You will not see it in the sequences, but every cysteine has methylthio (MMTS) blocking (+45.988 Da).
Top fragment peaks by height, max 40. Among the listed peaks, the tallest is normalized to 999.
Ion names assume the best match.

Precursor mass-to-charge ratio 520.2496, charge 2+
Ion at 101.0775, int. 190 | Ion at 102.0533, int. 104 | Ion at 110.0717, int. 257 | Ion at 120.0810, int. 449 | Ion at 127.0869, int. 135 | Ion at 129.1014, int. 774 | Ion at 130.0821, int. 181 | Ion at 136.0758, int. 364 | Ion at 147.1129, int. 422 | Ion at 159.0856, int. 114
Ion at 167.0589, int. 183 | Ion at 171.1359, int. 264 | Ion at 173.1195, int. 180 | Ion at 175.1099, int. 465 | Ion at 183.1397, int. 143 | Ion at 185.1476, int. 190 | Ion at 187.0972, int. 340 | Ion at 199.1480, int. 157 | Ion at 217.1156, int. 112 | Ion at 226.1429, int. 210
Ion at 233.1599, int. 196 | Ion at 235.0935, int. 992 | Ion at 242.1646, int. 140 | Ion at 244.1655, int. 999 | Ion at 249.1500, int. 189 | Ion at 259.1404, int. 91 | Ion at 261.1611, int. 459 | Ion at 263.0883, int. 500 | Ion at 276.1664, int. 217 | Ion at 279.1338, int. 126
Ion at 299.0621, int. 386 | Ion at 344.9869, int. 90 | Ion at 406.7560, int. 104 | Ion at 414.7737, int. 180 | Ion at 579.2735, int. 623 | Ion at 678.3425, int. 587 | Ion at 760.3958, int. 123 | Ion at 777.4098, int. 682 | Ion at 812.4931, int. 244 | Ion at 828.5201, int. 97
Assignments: 276.1664 [y2], 579.2735 [y5], 678.3425 [y6], 777.4098 [y7], 263.0883 [b2], 259.1404 [y2-17], 235.0935 [a2]
Peptide candidates:
#1 CIVVSSETR 99%
Chemical formula: C41H74N12O15S2; Calculated monoisotopic mass: 1038.4838 Da; Share of listed intensity explained: 30%; Backbone bonds with an ion: 4 of 8; Species: Gallus gallus; Precursor neutral mass: 1038.485 Da

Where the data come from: The sample derives from Gallus gallus. The study asks how chicken astrovirus infection, linked to white chick syndrome, changes the spleen proteome. Twenty-one-day-old specific-pathogen-free White Leghorn chickens were orally infected with the virus or given PBS, and spleens taken 4 days later were compared by label-free quantitative proteomics and integrated with earlier RNA-seq data. Recorded for this sample: strain: specific-pathogen-free White Leghorn; material: spleen; time: 4 days post-infection. Protease for the digest: trypsin. Which instrument? Q Exactive.